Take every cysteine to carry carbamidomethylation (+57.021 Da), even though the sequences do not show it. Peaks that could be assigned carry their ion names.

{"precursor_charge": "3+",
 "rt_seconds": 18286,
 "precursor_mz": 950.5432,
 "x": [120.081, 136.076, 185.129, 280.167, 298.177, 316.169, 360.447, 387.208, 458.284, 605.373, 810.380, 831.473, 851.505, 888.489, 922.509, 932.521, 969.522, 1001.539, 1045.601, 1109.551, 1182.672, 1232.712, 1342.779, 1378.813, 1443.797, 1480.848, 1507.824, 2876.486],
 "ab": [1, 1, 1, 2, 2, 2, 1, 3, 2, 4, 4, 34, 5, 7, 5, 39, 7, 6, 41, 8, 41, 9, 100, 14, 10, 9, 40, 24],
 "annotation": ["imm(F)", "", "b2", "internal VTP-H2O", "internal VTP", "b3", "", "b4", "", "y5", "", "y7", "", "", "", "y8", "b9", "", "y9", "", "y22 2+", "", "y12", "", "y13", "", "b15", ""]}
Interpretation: LAMAVAQQRPLGAVTPSLITPELIFGR
Posterior probability: 90%
Modifications: none
Elemental formula: C129H217N35O35S
Explained intensity: 77%
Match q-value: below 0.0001
Source protein: ER membrane protein complex subunit 1 (BN1205_043540, B9QF45)
Organism: Toxoplasma gondii
Order taken from the database: L1-A2, A6-R9, P10-V14, P16-L18, P21-E22, L23-R27

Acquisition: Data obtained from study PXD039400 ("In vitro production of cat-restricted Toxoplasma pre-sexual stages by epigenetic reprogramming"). Organisms in this study: Homo sapiens and Toxoplasma gondii RH. Recorded for this sample: strain: RH AP2XII-1 mAID / AP2XI-2 mAID; material: infected human foreskin fibroblast cells; genotype: AP2XII-1 and AP2XI-2 conditional double knockdown (auxin-inducible degron); treatment: indole-3-acetic acid (AP2 depletion); time: 48 h; medium: DMEM with 10% fetal bovine serum. Proteolytic enzyme: trypsin. Data were collected on Q Exactive HF.